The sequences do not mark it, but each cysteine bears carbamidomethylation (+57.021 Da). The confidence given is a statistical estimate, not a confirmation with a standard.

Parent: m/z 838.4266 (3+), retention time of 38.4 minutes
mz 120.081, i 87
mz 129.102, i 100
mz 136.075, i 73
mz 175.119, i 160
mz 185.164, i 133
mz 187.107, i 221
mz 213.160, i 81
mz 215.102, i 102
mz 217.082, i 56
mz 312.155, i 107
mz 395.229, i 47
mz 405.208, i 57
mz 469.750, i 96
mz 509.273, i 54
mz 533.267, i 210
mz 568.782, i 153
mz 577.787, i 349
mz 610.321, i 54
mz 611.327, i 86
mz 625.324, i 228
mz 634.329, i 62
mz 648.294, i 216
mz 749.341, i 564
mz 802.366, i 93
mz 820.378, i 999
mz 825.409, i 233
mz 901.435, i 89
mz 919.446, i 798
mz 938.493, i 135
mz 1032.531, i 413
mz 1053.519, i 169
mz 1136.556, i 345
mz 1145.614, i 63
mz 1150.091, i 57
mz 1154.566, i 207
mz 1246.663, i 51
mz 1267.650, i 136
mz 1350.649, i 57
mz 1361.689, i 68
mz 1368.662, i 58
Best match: DVPPSINTTNIDTLLVATDQTER (confidence 99%)
Modified residues: none; Calculated mass: 2512.2657 Da; Precursor mass error: -3.1 ppm; Intensity explained: 66%; Bond coverage: 13 of 22; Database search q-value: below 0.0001; Organism: Homo sapiens; Order not fixed by the main ion series: D1-V2, P4-I11, T21-E22
Marked peaks:
175.119,y1 +R
405.208,y3 +TE
533.267,y4 +Q
648.294,y5 +D
749.341,y6 +T
820.378,y7 +A
919.446,y8 +V
1032.531,y9 +L
1145.614,y10 +L
1246.663,y11 +T
1361.689,y12 +D
1150.091,y21^2
215.102,b2 +DV
312.155,b3 +P
1368.662,b13
802.366,y7-18
901.435,y8-18
1350.649,b13-18
187.107,a2
185.164,int LV-28
213.160,int LV
217.082,int DT
395.229,int PPSI
509.273,int PPSIN
610.321,int PPSINT

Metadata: Sample species: Homo sapiens. Proteolytic enzyme: trypsin. Ion dissociation was performed by HCD.